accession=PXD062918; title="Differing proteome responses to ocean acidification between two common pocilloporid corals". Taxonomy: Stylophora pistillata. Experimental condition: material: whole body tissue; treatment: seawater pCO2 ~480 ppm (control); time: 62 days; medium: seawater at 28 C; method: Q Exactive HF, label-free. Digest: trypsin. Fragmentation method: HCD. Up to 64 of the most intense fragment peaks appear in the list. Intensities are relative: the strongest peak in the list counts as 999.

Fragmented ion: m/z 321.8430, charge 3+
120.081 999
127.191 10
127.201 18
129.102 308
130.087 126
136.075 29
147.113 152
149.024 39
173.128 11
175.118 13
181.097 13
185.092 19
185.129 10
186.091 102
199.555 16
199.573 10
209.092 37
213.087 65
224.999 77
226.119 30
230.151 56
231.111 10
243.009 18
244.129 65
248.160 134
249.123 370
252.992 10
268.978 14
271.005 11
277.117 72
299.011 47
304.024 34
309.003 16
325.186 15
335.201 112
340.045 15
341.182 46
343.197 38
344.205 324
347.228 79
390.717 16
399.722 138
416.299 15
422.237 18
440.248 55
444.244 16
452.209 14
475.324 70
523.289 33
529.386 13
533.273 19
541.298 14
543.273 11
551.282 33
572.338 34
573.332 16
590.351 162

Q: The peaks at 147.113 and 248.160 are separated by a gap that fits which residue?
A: Subtraction gives 101.047, which matches the residue mass of threonine (T) (101.048).

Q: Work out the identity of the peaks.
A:
* 147.113 = y(1)
* 248.160 = y(2)
* 347.228 = y(3)
* 475.324 = y(4)
* 590.351 = y(5)
* 344.205 = y(6)^2
* 277.117 = b(2)
* 129.102 = y(1)-H2O
* 130.087 = y(1)-NH3
* 230.151 = y(2)-H2O
* 572.338 = y(5)-H2O
* 335.201 = y(6)-H2O^2
* 399.722 = y(7)-H2O^2
* 249.123 = a(2)
* 185.092 = internal-PD-CO
* 213.087 = internal-PD
* 244.129 = internal-DK
* 341.182 = internal-PDK
* 343.197 = internal-DKV
* 440.248 = internal-PDKV
* 444.244 = internal-DKVT
* 541.298 = internal-PDKVT
* 120.081 = imm(F)

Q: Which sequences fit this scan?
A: FEPDKVTK (99%)

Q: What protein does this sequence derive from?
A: non-specific serine/threonine protein kinase (Mapkapk2, A0A2B4SU17), residues 323 to 330.

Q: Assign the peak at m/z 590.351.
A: The peak at m/z 590.351 comes from y(5), that is, the last 5 residues (DKVTK), charge 1+.

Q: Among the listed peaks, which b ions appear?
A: b2.

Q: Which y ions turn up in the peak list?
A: y1, y2, y3, y4, y5 and y6.